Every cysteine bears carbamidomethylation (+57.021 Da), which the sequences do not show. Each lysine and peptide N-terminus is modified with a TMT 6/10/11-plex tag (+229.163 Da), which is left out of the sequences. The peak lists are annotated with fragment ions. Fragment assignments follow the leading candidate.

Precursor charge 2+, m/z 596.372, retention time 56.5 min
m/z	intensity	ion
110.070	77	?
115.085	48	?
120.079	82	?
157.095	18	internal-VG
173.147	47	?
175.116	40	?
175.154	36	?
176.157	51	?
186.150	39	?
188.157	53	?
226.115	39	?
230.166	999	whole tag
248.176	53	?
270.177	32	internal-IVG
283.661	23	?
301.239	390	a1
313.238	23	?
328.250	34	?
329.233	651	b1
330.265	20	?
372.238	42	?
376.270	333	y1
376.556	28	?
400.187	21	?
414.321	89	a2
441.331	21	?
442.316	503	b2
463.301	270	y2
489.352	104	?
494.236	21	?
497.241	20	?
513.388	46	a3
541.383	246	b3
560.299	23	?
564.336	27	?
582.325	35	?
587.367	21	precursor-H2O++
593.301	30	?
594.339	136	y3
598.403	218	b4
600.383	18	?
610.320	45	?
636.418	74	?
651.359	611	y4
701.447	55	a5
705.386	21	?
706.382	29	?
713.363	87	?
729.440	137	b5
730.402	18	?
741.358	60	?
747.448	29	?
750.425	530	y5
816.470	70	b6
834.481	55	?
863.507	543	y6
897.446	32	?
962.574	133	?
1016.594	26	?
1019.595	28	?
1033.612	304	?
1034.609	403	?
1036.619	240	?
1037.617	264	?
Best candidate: VIVGMSK [firm]
Monoisotopic mass: 1190.7463 Da | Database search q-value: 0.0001 | From protein: Protein phosphatase 1 regulatory subunit 3F (Ppp1r3f, Q9JIG4) | Organism: Mus musculus | Precursor neutral mass: 1190.729 Da

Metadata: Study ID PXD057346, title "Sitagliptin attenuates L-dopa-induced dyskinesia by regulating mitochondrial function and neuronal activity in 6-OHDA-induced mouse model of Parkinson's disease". Sampled organism(s): Mus musculus. Sample details: run type: fraction series; material: striatum; mixed conditions: vehicle + L-dopa and sitagliptin + L-dopa; fraction: fraction 01. Peptides were generated by digestion with trypsin. The measurements used Orbitrap Exploris 240 as the mass spectrometer and HCD for fragmentation.